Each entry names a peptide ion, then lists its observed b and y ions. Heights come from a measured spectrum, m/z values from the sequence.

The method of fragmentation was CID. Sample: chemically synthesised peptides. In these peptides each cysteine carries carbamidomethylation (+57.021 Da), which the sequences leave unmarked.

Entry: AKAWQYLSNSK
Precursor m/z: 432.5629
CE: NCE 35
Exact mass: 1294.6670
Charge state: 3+
• [136.092] 7 b3++
• [147.113] 6 y1
• [200.139] 10 b2
• [218.114] 3 y4++
• [229.132] 2 b4++
• [234.145] 16 y2
• [274.656] 20 y5++
• [293.161] 66 b5++
• [348.188] 13 y3
• [356.187] 24 y6++
• [374.692] 79 b6++
• [420.217] 10 y7++
• [435.220] 6 y4
• [457.256] 8 b4
• [474.751] 11 b8++
• [513.256] 5 y8++
• [548.304] 100 y5
• [575.288] 5 b10++
• [585.314] 28 b5
• [612.822] 5 y10++
• [711.367] 54 y6
• [748.378] 34 b6
• [839.426] 1 y7
• [861.462] 1 b7
• [948.494] 1 b8
$$$$

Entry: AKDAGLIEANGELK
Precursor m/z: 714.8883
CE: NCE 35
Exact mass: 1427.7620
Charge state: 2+
• [200.139] 1 b2
• [260.197] 11 y2
• [315.166] 11 b3
• [335.200] 1 b7++
• [386.203] 8 b4
• [389.239] 1 y3
• [437.237] 1 y8++
• [443.225] 5 b5
• [446.261] 7 y4
• [492.261] 1 b10++
• [520.772] 1 b11++
• [522.290] 1 y10++
• [556.309] 35 b6
• [560.304] 12 y5
• [585.293] 2 b12++
• [615.322] 3 y12++
• [631.341] 36 y6
• [669.393] 41 b7
• [679.370] 18 y13++
• [760.384] 80 y7
• [798.436] 16 b8
• [869.473] 9 b9
• [873.468] 100 y8
• [983.516] 6 b10
• [986.552] 25 y9
• [1040.537] 2 b11
• [1043.573] 56 y10
• [1114.610] 36 y11
• [1169.580] 24 b12
• [1229.637] 66 y12
• [1282.664] 14 b13
$$$$

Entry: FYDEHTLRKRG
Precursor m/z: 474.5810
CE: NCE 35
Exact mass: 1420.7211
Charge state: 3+
• [232.140] 1 y2
• [258.672] 1 y4++
• [311.139] 4 b2
• [315.214] 1 y5++
• [346.637] 1 b5++
• [360.235] 1 y3
• [365.738] 2 y6++
• [397.161] 1 b6++
• [426.166] 2 b3
• [434.267] 6 y7++
• [453.703] 1 b7++
• [498.789] 14 y8++
• [516.336] 1 y4
• [531.754] 1 b8++
• [556.302] 100 y9++
• [595.801] 1 b9++
• [629.421] 1 y5
• [637.834] 33 y10++
• [692.267] 1 b5
• [730.468] 1 y6
• [793.315] 1 b6
$$$$

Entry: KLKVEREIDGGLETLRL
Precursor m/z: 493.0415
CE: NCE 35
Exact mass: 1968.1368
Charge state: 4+
• [157.121] 1 b4+++
• [200.136] 1 b5+++
• [201.147] 1 y3++
• [242.186] 1 b2
• [251.671] 5 y4++
• [288.203] 7 y2
• [295.184] 1 b7+++
• [299.700] 1 b5++
• [316.192] 5 y5++
• [332.878] 1 b8+++
• [370.281] 1 b3
• [371.221] 3 b9+++
• [372.734] 1 y6++
• [377.750] 1 b6++
• [390.228] 1 b10+++
• [401.245] 11 y7++
• [401.287] 11 y3
• [409.235] 5 b11+++
• [429.756] 1 y8++
• [446.930] 36 b12+++
• [469.350] 1 b4
• [487.269] 1 y9++
• [498.814] 1 b8++
• [502.335] 33 y4
• [523.626] 19 b14+++
• [543.811] 1 y10++
• [561.321] 2 b15+++
• [576.660] 1 y15+++
• [584.838] 5 b10++
• [598.392] 1 b5
• [608.333] 11 y11++
• [613.349] 100 b11++
• [613.355] 100 b16+++
• [614.355] 91 y16+++
• [631.377] 15 y5
• [669.891] 64 b12++
• [686.383] 1 y12++
• [734.412] 9 b13++
• [744.461] 1 y6
• [754.493] 1 b6
• [784.936] 2 b14++
• [800.439] 1 y14++
• [801.483] 1 y7
• [841.478] 1 b15++
• [858.504] 1 y8
• [864.486] 1 y15++
• [883.536] 1 b7
• [1168.668] 1 b10
$$$$

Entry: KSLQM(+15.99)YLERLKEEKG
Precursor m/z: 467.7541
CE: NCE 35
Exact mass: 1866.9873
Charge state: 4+
• [165.113] 1 b3++
• [167.092] 1 y3++
• [197.443] 1 y5+++
• [204.134] 2 y2
• [216.134] 1 b2
• [229.142] 2 b4++
• [231.613] 1 y4++
• [235.138] 1 y6+++
• [287.171] 14 y7+++
• [295.661] 1 y5++
• [302.660] 4 b5++
• [329.218] 7 b3
• [330.186] 3 y8+++
• [333.177] 5 y3
• [352.203] 1 y6++
• [367.880] 6 y9+++
• [384.191] 3 b6++
• [389.206] 2 b9+++
• [422.235] 15 y10+++
• [430.253] 11 y7++
• [440.733] 27 b7++
• [457.277] 12 b4
• [462.219] 1 y4
• [471.247] 1 y11+++
• [494.775] 42 y8++
• [505.255] 1 b8++
• [512.613] 2 b12+++
• [513.933] 10 y12+++
• [551.317] 100 y9++
• [551.627] 100 y13+++
• [555.627] 3 b13+++
• [583.305] 1 b9++
• [590.314] 3 y5
• [598.326] 8 b14+++
• [604.312] 11 b5
• [632.848] 69 y10++
• [639.847] 2 b10++
• [703.398] 2 y6
• [703.895] 2 b11++
• [706.366] 20 y11++
• [767.376] 5 b6
• [768.416] 3 b12++
• [770.395] 10 y12++
• [826.937] 1 y13++
• [832.937] 1 b13++
• [859.500] 1 y7
• [880.460] 1 b7
• [988.542] 1 y8
• [1009.502] 1 b8
• [1101.626] 1 y9
• [1264.690] 1 y10
$$$$